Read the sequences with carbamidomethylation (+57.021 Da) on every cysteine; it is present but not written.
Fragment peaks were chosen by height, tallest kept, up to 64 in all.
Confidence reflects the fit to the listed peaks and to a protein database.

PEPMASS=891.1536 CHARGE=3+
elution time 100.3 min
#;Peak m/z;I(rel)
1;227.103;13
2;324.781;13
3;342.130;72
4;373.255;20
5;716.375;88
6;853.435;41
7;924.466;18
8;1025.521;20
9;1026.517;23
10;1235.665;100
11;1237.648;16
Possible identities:
#1 ALPEDVKQTIDLLPLTAHPMDVVR (fairly confident, 90%)
Modified residues: none | Monoisotopic mass: 2670.4415 Da | Precursor mass error: -0.9 ppm | Matched intensity: 93% | Bond coverage: 6 of 23 | Observed mass: 2670.439 Da
Annotated peaks: y3 = 373.255 | y6 = 716.375 | y7 = 853.435 | y8 = 924.466 | y9 = 1025.521 | y11 = 1235.665 | internal-PE = 227.103 | internal-PED = 342.130 | y9 iso1 = 1026.517

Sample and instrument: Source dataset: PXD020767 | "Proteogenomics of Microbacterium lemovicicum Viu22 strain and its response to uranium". The specimen is from Microbacterium sp. LEw-1055. Conditions of this sample: strain: Viu22. Proteins were proteolysed with trypsin. Source instrument: Q Exactive HF.